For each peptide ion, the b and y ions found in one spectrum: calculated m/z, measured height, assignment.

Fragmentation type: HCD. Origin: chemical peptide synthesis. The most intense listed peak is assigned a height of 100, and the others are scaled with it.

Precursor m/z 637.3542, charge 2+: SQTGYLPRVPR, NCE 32
175.119(44.9) "y1"
216.098(100.0) "b2"
272.172(40.5) "y2"
312.701(16.9) "y5^2+"
317.146(19.1) "b3"
369.243(10.1) "y6^2+"
371.240(18.0) "y3"
374.167(10.1) "b4"
450.774(6.7) "y7^2+"
479.285(13.5) "y8^2+"
527.341(1.1) "y4"
529.809(28.1) "y9^2+"
537.230(12.4) "b5"
593.838(13.5) "y10^2+"
624.394(34.8) "y5"
650.314(5.6) "b6"
737.478(9.0) "y6"
900.541(4.5) "y7"
903.468(11.2) "b8"
957.563(13.5) "y8"
1002.537(16.9) "b9"
1058.611(20.2) "y9"
1099.589(9.0) "b10"

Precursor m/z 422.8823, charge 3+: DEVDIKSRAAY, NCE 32
182.081(18.0) "y1"
245.077(32.0) "b2"
253.118(3.0) "y2"
344.145(4.0) "b3"
348.195(29.0) "y6^2+"
404.737(59.0) "y7^2+"
459.172(2.0) "b4"
462.251(48.0) "y8^2+"
480.257(6.0) "y4"
511.785(40.0) "y9^2+"
567.289(100.0) "y5"
576.306(5.0) "y10^2+"
695.383(80.0) "y6"
808.468(18.0) "y7"
923.495(15.0) "y8"

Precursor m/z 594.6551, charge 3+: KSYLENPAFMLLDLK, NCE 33
147.113(8.0) "y1"
260.197(27.0) "y2"
311.166(3.0) "b5^2+"
366.720(2.0) "y6^2+"
368.187(9.0) "b6^2+"
375.224(17.0) "y3"
379.198(2.0) "b3"
416.714(7.0) "b7^2+"
440.254(3.0) "y7^2+"
452.232(3.0) "b8^2+"
488.308(22.0) "y4"
492.282(8.0) "b4"
524.299(10.0) "y9^2+"
525.766(1.0) "b9^2+"
601.392(33.0) "y5"
621.324(15.0) "b5"
732.432(36.0) "y6"
735.367(100.0) "b6"
879.501(67.0) "y7"
903.457(18.0) "b8"
950.538(7.0) "y8"
1047.591(4.0) "y9"
1050.526(6.0) "b9"
1181.566(2.0) "b10"

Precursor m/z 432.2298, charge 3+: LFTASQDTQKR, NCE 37
175.119(61.0) "y1"
261.160(14.0) "b2"
266.664(6.0) "y4^2+"
303.214(20.0) "y2"
324.177(5.0) "y5^2+"
388.206(9.0) "y6^2+"
431.272(21.0) "y3"
431.723(44.0) "y7^2+"
467.241(16.0) "y8^2+"
517.765(7.0) "y9^2+"
532.320(88.0) "y4"
647.347(100.0) "y5"
775.406(44.0) "y6"
862.438(98.0) "y7"
933.475(36.0) "y8"
1034.522(6.0) "y9"